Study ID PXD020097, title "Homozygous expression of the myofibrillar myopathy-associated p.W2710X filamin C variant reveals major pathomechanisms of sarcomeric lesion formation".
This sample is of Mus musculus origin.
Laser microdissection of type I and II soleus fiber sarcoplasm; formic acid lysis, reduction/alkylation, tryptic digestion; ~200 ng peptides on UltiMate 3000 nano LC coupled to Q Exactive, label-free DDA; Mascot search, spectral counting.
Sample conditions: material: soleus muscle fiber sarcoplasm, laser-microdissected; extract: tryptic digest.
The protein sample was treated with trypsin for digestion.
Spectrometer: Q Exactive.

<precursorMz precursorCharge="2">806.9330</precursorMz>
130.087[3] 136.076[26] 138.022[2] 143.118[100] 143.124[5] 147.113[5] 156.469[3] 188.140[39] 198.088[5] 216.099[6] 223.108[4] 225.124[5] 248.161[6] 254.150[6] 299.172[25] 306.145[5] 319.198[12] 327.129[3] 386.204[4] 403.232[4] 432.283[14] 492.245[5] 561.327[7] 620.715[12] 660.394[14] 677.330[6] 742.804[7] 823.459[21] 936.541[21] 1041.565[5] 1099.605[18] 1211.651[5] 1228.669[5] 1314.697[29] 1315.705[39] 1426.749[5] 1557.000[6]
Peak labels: y1 at 147.113 | y2 at 248.161 | y3 at 319.198 | y4 at 432.283 | y5 at 561.327 | y6 at 660.394 | y7 at 823.459 | y8 at 936.541 | y9 at 1099.605 | y11 at 1314.697 | b2 at 299.172 | b3 at 386.204 | b5 at 677.330 | y1-NH3 at 130.087 | a1 at 143.118 | internal QS-H2O at 198.088 | internal QS at 216.099 | internal SQYL at 492.245 | imm(Y) at 136.076 | y11 isotope at 1315.705
Possible identities:
  (cam)-LQSQYLYVELATK [75%]
  other [25%]
Neutral mass: 1611.851 Da